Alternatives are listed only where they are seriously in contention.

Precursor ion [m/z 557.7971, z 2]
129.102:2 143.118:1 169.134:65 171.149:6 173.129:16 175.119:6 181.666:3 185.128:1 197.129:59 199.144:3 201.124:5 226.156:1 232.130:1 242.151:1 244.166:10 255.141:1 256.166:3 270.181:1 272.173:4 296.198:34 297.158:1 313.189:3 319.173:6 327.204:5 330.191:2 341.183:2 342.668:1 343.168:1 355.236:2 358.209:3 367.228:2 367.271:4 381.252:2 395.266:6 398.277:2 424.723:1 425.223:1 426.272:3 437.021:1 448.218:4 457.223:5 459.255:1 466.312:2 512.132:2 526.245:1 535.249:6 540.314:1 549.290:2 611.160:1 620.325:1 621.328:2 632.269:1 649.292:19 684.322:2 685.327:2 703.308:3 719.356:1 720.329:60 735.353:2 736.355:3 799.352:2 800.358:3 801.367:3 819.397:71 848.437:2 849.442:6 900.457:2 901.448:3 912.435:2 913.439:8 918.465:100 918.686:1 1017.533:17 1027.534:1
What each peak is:
175.119: y1 +R
319.173: y3 +GS
448.218: y4 +E
535.249: y5 +S
649.292: y6 +N
720.329: y7 +A
819.397: y8 +V
918.465: y9 +V
1017.533: y10 +V
197.129: b2 +PV
296.198: b3 +V
395.266: b4 +V
632.269: y6-NH3
703.308: y7-NH3
900.457: y9-H2O
901.448: y9-NH3
169.134: a2
367.271: a4
549.290: parent-NH3++
171.149: VV-CO internal
199.144: VV internal
270.181: VVA internal
Candidate: PVVVANSEGSR
Chance of being right: 99%
Lower-ranked matches: none
Modifications: none
Elemental formula: C46H79N15O17
Precursor error: +1.6 ppm
Matched intensity: 78%
Bonds covered: 9 of 10
Protein's organism: Mycobacterium tuberculosis
Neutral mass: 1113.580 Da
Cleavage: one end was not made by the enzyme
Order not shown by the fragments: G9-S10

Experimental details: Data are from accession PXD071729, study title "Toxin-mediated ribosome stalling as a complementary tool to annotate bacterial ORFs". Sample origin: Mycobacterium tuberculosis H37Rv. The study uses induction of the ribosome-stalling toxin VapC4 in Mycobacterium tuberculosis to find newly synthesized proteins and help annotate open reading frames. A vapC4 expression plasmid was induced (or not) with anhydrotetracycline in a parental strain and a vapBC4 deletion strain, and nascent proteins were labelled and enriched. The protein sample was treated with trypsin for digestion. Data were collected on Orbitrap Eclipse.